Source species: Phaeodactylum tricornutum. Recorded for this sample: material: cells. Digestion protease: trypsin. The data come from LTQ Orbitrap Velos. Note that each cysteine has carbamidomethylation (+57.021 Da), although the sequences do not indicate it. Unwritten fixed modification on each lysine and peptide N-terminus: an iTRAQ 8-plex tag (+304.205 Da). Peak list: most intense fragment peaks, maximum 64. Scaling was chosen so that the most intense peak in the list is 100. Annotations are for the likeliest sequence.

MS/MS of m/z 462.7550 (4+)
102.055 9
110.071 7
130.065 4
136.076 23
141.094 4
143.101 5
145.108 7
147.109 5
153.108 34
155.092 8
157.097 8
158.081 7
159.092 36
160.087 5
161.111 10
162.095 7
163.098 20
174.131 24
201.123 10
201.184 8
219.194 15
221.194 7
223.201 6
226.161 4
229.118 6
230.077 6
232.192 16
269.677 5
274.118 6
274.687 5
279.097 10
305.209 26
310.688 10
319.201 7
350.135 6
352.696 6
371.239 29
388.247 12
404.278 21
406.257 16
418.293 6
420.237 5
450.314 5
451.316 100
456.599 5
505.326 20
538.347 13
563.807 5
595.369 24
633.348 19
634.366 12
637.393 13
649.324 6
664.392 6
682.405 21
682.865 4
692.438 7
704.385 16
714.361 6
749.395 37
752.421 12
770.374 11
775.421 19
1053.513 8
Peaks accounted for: y1+ at 451.316, intact tag at 305.209, y3+ at 595.369, imm. Y at 136.076, b1+ at 404.278, y4+ at 682.405, b6+ at 775.421, b4+ at 633.348, b5+ at 704.385, y2+ at 538.347, b8+ at 1053.513, internal GGD at 230.077, internal AYN[+0.9840] at 350.135, y4-H2O+ at 664.392, y2++ at 269.677, y8-H2O++ at 563.807, y1++ at 226.161
Best hit: VGGDAAYN[+0.9840]LSGSK (good, 85%); VGGDAAYNLSGSK at M+1 (speculative, 10%)
Mods: deamidation on N8
Chemical formula: C66[13C]14H130N20[15N]2O27
Theoretical neutral mass: 1846.9886 Da
Precursor error: +1.2 ppm
Bonds covered: 9 of 12
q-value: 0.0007
Protein: Uncharacterized protein (PHATRDRAFT_50236, B7GDE6)
Protein positions: 136-148
Order taken from the database: G2-D4, Y7-N8